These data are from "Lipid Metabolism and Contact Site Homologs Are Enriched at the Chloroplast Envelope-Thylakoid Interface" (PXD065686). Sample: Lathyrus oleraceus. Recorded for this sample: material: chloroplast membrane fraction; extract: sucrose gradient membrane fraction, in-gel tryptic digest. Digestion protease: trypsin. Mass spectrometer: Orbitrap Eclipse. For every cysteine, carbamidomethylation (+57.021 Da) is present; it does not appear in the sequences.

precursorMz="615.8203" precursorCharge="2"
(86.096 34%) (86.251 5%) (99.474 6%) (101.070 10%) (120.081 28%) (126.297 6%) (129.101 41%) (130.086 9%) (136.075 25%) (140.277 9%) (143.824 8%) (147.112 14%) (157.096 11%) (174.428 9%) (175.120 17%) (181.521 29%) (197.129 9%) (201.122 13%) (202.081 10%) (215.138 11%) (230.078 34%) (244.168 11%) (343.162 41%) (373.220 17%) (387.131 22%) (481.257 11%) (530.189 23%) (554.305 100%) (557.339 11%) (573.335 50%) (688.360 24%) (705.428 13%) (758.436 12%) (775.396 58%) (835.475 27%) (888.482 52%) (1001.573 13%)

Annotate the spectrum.
175.120: y1, 373.220: y3, 573.335: y5, 688.360: y6, 775.396: y7, 888.482: y8, 1001.573: y9, 230.078: b2, 343.162: b3, 202.081: a2, 201.122: int. LS, 86.096: Imm-L/I

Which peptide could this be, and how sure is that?
NDILSN(+0.98)SIPTR
Probability: 99%
Also possible: none

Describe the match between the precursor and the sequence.
Referenced to the computed m/z of 615.8199, the error is +0.7 ppm.